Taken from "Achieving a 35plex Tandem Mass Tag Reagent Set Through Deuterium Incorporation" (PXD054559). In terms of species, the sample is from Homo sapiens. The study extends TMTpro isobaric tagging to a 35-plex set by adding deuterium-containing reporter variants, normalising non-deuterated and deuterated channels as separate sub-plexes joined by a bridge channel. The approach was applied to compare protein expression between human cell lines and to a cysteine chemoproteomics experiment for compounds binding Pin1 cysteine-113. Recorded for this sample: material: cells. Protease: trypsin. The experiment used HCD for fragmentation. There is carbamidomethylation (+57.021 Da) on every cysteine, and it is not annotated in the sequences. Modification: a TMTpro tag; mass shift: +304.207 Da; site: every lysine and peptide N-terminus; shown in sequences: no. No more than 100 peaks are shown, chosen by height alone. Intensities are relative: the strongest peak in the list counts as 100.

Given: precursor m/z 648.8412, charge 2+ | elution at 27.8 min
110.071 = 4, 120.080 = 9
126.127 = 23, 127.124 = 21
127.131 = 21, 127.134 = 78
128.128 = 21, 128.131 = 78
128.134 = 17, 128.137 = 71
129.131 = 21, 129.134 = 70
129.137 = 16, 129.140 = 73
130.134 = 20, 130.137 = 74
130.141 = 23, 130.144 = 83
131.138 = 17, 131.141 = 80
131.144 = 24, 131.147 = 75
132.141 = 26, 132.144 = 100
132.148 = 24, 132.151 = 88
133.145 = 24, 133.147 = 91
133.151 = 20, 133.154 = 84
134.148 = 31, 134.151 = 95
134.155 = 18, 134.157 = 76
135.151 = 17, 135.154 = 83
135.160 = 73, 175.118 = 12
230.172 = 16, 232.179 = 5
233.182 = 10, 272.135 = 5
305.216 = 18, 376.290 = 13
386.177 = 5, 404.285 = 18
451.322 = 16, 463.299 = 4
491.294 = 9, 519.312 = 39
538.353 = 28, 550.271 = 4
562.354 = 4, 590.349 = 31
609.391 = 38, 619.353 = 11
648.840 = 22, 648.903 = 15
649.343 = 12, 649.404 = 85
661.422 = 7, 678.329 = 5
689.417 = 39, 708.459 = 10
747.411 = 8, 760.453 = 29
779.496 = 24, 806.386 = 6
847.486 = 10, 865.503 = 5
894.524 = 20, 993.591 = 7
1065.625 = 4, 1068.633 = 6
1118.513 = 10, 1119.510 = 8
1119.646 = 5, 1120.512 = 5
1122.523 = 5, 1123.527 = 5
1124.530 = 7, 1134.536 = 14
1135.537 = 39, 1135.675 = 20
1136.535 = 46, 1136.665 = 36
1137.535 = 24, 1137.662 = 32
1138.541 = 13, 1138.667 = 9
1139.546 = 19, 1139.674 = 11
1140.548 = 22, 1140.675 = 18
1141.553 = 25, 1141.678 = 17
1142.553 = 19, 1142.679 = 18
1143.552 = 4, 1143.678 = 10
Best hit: WQQFNNR [fairly confident]
Chemical formula: C52[13C]7H86N16[15N]2O15; Monoisotopic mass: 1295.6696 Da; Precursor error: -1.3 ppm; From protein: Survival of motor neuron-related-splicing factor 30 (SMNDC1, O75940); Position in protein: 178-184; Species: Homo sapiens; Order not fixed by the main ion series: F4-N6
Peak annotations: reporter ion at 132.144 | reporter ion at 134.151 | reporter ion at 133.147 | reporter ion at 132.151 | reporter ion at 133.154 | reporter ion at 135.154 | reporter ion at 130.144 | reporter ion at 131.141 | reporter ion at 128.131 | reporter ion at 127.134 | reporter ion at 134.157 | reporter ion at 131.147 | reporter ion at 130.137 | reporter ion at 135.160 | reporter ion at 129.140 | reporter ion at 128.137 | reporter ion at 129.134 | reporter ion at 134.148 | reporter ion at 132.141 | reporter ion at 131.144 | reporter ion at 133.145 | reporter ion at 132.148 | reporter ion at 126.127 | reporter ion at 130.141 | precursor^2 at 648.840 | reporter ion at 127.131 | reporter ion at 128.128 | reporter ion at 127.124 | reporter ion at 129.131 | reporter ion at 133.151 | reporter ion at 130.134 | intact tag at 305.216 | reporter ion at 134.155 | reporter ion at 128.134 | reporter ion at 131.138 | reporter ion at 135.151 | reporter ion at 129.137 | y1 at 175.118 | precursor^2 iso1 at 649.343 | b2 at 619.353 | immonium F at 120.080 | b1 at 491.294 | b3 at 747.411 | y6 at 806.386 | y2-17 at 272.135 | y3-17 at 386.177 | y5 at 678.329 | a1 at 463.299 | y4 at 550.271